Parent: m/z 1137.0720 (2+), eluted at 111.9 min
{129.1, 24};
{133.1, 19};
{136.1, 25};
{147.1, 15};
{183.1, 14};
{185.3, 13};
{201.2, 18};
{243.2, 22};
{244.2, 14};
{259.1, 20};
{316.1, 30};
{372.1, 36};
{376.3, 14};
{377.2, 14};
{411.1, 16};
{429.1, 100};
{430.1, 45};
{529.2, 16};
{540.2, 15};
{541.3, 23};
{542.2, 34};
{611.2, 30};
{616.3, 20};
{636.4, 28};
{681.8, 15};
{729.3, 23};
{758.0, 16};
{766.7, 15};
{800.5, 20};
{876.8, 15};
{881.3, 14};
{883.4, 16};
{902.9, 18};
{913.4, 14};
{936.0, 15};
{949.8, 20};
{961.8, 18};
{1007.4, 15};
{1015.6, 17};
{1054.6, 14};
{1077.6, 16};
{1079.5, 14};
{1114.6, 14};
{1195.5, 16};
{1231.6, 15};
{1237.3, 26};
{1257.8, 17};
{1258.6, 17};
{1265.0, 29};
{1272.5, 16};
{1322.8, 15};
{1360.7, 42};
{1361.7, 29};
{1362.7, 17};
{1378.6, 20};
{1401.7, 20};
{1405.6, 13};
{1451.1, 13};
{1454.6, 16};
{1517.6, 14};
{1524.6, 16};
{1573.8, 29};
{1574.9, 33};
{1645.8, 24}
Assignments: y1-18 = 129.1; y1 = 147.1; y2-17 or b2 = 243.2; b3 = 372.1; b4-18 = 411.1; b4 = 429.1; b5 = 542.2; b6-18 = 611.2; y5 = 616.3; a8 or y6 = 729.3; y7 = 800.5; b10 = 913.4; y9 = 1015.6; y10 = 1114.6; y12 = 1360.7; y12 isotope = 1361.7; y15 = 1573.8; y15 isotope = 1574.9
Suggested sequence: (ac)-AEEGISAGGVMDVNTALQEVLK, 99%
Modifications: acetylation on the N-terminus
Chemical formula: C96H161N25O36S
Calculated mass: 2272.1257 Da
Neutral mass: 2272.129 Da
Order not shown by the fragments: A1-E3, S6-A7, G8-V10, M11-D12, N14-T15, A16-L17, Q18-L21

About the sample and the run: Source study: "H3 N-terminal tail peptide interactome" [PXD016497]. The biological material was derived from Xenopus laevis. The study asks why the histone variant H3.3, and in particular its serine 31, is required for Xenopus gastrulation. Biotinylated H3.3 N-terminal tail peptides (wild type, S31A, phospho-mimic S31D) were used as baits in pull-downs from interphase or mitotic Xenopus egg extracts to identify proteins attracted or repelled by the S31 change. Sample conditions: material: egg extract; extract: biotinylated H3.3 N-terminal tail peptide pull-down, streptavidin beads. Protein cleavage by trypsin. Spectra from Orbitrap Fusion, fragmentation method HCD. Fragment m/z values are accurate only to about 0.5.